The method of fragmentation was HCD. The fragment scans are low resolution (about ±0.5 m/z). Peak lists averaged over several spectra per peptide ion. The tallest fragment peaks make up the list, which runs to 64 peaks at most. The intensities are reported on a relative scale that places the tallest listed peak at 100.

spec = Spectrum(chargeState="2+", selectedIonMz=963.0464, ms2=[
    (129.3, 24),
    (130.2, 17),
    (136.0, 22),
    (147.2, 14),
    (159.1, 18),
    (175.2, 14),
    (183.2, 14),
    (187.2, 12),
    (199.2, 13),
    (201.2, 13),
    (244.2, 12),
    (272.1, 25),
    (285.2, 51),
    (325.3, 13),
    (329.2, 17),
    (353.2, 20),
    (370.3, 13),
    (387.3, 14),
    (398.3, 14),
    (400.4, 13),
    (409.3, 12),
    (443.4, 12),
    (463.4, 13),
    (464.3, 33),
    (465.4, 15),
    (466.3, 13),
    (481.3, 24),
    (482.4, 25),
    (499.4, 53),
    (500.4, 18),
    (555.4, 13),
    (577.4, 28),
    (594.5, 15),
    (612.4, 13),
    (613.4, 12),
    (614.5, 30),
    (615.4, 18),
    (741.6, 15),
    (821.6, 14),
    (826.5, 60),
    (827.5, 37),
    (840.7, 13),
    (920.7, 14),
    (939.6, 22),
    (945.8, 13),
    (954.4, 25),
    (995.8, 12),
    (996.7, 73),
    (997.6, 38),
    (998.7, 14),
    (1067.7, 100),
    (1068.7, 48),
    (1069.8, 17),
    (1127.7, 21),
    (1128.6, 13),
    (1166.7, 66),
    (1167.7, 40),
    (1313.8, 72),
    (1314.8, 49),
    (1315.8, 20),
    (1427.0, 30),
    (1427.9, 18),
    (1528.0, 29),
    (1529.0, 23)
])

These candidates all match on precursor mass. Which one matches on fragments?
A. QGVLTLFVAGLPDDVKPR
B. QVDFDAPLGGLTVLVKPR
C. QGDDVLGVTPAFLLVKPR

QGVLTLFVAGLPDDVKPR, listed as A. b and y ions matched to peaks: 16 for A, 9 for B and 8 for C.

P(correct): 0.99
Assigned peaks: 175.2 [y1], 272.1 [y2], 285.2 [b3], 370.3 [a4], 398.3 [b4], 400.4 [y3], 482.4 [b5-NH3 or y4-NH3], 499.4 [y4 or b5], 594.5 [b6-H2O], 612.4 [b6], 614.5 [y5], 741.6 [b7-H2O], 826.5 [y7], 827.5 [y7 isotope], 840.7 [b8-H2O], 939.6 [y8], 954.4 [precursor-H2O++], 996.7 [y9], 997.6 [y9 isotope], 1067.7 [y10], 1068.7 [y10 isotope], 1166.7 [y11], 1167.7 [y11 isotope], 1313.8 [y12], 1314.8 [y12 isotope], 1427.0 [y13], 1427.9 [y13 isotope], 1528.0 [y14], 1529.0 [y14 isotope]